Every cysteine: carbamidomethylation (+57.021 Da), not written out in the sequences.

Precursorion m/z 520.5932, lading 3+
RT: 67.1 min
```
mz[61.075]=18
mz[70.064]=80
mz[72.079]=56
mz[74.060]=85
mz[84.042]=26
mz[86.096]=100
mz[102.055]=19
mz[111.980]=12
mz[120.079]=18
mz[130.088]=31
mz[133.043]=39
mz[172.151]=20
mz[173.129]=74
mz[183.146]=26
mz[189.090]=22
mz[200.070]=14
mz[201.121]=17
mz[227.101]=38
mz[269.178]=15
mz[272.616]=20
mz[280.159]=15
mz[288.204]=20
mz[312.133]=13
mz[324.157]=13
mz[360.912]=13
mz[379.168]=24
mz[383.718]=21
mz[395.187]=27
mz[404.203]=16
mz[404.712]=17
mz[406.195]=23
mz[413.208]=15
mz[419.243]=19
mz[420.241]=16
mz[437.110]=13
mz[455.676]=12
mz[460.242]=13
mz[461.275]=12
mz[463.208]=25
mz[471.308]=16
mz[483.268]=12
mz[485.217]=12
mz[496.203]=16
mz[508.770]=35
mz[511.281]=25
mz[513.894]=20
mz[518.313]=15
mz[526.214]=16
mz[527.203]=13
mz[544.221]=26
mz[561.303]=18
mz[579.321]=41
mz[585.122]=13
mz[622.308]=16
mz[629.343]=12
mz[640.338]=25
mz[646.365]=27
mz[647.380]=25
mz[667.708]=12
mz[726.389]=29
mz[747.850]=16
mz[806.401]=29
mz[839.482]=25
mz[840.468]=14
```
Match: ESTPEPLCQVMLR [confident]
Elemental formula: C65H110N18O22S2
Mass error: +6.0 ppm
Backbone bonds with an ion: 7 of 12
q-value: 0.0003
Source protein: Lactoylglutathione lyase (L484_018049, W9R364)
Location: 151-163
Neutral mass: 1558.758 Da
Order not fixed by the main ion series: E1-E5, L12-R13
Peak labels:
m/z 70.06: immonium P
m/z 72.08: immonium V
m/z 74.06: immonium T
m/z 86.10: immonium L/I
m/z 102.06: a1
m/z 133.04: immonium C(cam)
m/z 189.09: a2
m/z 288.20: y2
m/z 324.16: internal PEP
m/z 395.19: y6-NH3^2
m/z 419.24: y3
m/z 460.24: y7^2
m/z 508.77: y8^2
m/z 518.31: y4
m/z 526.21: b5-H2O
m/z 544.22: b5
m/z 629.34: y5-NH3
m/z 646.37: y5
m/z 806.40: y6

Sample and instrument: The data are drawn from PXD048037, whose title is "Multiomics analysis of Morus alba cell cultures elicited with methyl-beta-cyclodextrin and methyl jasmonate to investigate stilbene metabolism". Sample: Morus alba. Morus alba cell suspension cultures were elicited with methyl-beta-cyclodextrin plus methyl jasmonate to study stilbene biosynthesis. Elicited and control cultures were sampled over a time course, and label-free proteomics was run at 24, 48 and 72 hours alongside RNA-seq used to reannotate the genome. Conditions of this sample: material: suspension culture cells; extract: total protein, phenol extraction, tryptic digest. The peptides result from digestion with trypsin. Acquired on 6550 iFunnel Q-TOF LC/MS with CID.